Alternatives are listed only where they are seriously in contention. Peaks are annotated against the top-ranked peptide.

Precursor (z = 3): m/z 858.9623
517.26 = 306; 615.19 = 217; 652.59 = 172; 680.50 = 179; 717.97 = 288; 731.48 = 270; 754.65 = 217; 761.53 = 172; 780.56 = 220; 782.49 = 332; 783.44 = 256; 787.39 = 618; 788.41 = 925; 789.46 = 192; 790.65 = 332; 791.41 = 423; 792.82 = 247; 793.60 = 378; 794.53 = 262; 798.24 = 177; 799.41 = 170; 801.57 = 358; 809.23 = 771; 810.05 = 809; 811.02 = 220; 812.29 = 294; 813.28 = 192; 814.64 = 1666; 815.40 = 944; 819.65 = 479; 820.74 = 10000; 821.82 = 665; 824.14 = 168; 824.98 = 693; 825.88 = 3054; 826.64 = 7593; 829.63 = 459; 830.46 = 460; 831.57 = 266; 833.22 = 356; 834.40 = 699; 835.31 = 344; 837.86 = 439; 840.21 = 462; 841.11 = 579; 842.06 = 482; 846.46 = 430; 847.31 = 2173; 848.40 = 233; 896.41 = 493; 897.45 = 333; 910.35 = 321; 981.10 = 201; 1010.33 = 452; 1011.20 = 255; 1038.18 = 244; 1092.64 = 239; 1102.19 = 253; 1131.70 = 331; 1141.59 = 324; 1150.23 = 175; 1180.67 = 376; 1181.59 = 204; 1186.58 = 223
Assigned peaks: 615.19: y5, 896.41: y15(2+), 517.26: y5-98, 847.31: y15-98(2+), 731.48: b12-98(2+), 826.64: prec-98(3+)
Peptide: QS(ph)PDEFC(cam)HSDFEDASQGS(ph)DTR (prob. 60%); QS(ph)PDEFC(cam)HSDFEDASQGSDT(ph)R (prob. 20%)
The doubt is over which residue is modified.

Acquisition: Species: Mus musculus. Hippocampus lysed in 2% SDS with protease/phosphatase inhibitors, FASP digestion with LysC/trypsin, C18 desalting, TiO2 phosphopeptide enrichment; 300 ng injected, randomized; NanoAcquity UPLC with Orbitrap Elite LC-MS/MS. Recorded for this sample: material: hippocampus; time: 9 months of age; extract: TiO2-enriched phosphopeptides. The digestion used trypsin. The mass spectrometer used was LTQ Orbitrap Elite, with CID as the fragmentation method. Fragment tolerance: 0.5 m/z.